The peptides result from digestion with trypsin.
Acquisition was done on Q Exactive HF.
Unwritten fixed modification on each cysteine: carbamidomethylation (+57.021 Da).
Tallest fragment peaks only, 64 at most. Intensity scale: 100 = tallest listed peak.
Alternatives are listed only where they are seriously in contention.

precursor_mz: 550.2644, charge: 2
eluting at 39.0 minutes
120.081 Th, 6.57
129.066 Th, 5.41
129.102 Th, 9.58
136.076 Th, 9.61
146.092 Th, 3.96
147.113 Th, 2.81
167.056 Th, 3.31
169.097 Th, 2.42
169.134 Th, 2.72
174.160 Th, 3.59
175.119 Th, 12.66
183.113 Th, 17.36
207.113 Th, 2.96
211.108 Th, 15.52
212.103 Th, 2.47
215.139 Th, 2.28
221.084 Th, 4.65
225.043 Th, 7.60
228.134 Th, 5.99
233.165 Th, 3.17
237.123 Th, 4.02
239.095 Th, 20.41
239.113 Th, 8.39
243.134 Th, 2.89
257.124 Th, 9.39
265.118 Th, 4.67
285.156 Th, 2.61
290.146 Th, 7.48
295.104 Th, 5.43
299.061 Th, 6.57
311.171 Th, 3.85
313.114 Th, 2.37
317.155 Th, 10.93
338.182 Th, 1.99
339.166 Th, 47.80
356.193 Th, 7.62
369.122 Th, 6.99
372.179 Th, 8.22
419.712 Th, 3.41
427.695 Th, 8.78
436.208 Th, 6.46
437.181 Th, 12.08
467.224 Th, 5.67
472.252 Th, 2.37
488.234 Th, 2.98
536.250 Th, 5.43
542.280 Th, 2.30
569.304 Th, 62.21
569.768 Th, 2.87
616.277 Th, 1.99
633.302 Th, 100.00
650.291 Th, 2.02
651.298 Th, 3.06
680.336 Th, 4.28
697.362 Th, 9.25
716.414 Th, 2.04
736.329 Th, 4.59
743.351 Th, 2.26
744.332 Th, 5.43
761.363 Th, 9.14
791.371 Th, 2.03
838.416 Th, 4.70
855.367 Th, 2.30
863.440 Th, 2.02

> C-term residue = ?
Arginine (R).

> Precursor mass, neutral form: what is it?
Applying (m/z − 1.00728) × 2 yields 1098.514 Da.

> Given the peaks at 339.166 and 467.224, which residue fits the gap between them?
The residue matching the gap of 128.058 is glutamine (Q), residue mass 128.059.

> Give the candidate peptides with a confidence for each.
(pyro)-QVQQPVM(ox)DR
Estimated probability: 0.99
Close rivals: none in contention

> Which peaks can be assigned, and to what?
ion	m/z
y1	175.119
a2	183.113
b2	211.108
int(VQ)	228.134
int(QQ)	257.124
y5-64^2	285.156
y2	290.146
a3	311.171
y5^2	317.155
b3	339.166
int(VQQ)	356.193
y6-18^2	372.179
y7-18^2	436.208
y3	437.181
b4	467.224
y4-64	472.252
y4	536.250
y5-64	569.304
y5-17	616.277
y5	633.302
y6-64	697.362
y6-18	743.351
y6-17	744.332
y6	761.363

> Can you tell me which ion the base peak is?
The peak at m/z 633.302 comes from y5, that is, the last 5 residues (PVMDR), charge 1+.